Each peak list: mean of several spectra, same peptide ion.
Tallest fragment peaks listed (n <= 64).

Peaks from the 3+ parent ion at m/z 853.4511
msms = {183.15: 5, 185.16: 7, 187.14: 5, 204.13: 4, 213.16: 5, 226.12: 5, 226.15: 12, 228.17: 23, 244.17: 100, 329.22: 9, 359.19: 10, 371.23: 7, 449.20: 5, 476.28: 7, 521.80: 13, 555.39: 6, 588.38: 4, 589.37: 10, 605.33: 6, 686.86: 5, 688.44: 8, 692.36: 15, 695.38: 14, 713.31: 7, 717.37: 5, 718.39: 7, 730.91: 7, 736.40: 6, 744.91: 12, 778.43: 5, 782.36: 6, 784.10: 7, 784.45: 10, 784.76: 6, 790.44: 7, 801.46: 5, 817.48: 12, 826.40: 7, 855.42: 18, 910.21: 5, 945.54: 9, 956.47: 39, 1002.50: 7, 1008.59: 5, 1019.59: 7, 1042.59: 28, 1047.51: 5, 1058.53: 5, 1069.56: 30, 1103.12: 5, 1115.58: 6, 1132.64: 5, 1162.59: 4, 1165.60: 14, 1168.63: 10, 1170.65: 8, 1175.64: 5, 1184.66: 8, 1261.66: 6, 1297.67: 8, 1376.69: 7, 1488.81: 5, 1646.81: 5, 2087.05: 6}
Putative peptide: VKTLLN[Deamidated]DKGYQEVITYSFVDPK 0.60; VKTLLNDKGYQ[Deamidated]EVITYSFVDPK 0.40
Source protein: Phenylalanine--tRNA ligase beta subunit (pheT, P07395)
Protein positions: 498-519
Species: Escherichia coli
Fragment assignments, assuming the first:
- internal-VI-CO, 185.16
- internal-VI, 213.16
- y2-H2O, 226.15
- b2, 228.17
- y2, 244.17
- b3, 329.22
- y3, 359.19
- internal-SFVD, 449.20
- b5, 555.39
- y5, 605.33
- b12-H2O²⁺, 686.86
- y6, 692.36
- y7, 855.42
- y8, 956.47
- y9, 1069.56
- y10, 1168.63
- y11, 1297.67

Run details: The sample is from Escherichia coli. Fragmentation used: HCD.